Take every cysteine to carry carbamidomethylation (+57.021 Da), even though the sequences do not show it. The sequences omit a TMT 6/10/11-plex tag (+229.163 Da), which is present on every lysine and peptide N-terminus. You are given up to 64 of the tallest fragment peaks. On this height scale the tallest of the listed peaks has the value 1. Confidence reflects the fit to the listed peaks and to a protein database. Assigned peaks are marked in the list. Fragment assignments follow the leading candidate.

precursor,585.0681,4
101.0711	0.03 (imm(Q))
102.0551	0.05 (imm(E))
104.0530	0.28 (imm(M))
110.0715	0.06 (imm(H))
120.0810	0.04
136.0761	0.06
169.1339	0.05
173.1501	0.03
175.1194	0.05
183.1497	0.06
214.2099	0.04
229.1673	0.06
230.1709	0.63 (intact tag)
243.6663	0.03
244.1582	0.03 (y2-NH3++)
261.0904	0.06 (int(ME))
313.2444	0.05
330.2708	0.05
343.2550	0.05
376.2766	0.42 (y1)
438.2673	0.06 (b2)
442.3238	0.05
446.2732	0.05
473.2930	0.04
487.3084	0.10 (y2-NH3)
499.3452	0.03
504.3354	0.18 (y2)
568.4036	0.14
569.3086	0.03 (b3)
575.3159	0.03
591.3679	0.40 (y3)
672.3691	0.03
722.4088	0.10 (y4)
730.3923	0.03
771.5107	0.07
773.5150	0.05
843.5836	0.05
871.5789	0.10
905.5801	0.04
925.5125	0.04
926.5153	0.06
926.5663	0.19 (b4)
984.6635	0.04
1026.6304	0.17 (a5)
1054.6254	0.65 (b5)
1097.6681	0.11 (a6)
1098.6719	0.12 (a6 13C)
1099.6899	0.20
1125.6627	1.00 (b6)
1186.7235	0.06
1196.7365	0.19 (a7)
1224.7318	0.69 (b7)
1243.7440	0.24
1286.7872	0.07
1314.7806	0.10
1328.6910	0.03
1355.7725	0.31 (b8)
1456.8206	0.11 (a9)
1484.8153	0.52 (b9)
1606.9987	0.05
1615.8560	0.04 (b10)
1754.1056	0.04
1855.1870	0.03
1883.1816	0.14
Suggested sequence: HAMKQAVMEMMSQK
ID confidence: near certain
Other possibilities: -
PTMs: only the fixed ones; Intensity explained: 73%; Organism: Homo sapiens; Observed mass: 2336.243 Da; Stretches of unproven order: H1-A2

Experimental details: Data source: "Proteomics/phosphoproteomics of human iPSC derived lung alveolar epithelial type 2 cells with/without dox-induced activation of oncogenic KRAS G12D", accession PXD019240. Sample species: Homo sapiens. Experimental condition: strain: iPSC line with NKX2-1 GFP and SFTPC tdTomato reporters; material: iPSC-derived alveolar epithelial type 2 cells; genotype: doxycycline-inducible KRAS G12D in AAVS1; extract: whole proteome; tmt mix: doxycycline vs vehicle. The proteins were cleaved with trypsin. The measurements were made on Q Exactive HF-X. Where isotope peaks gave a fragment's charge, it was converted to its singly charged m/z.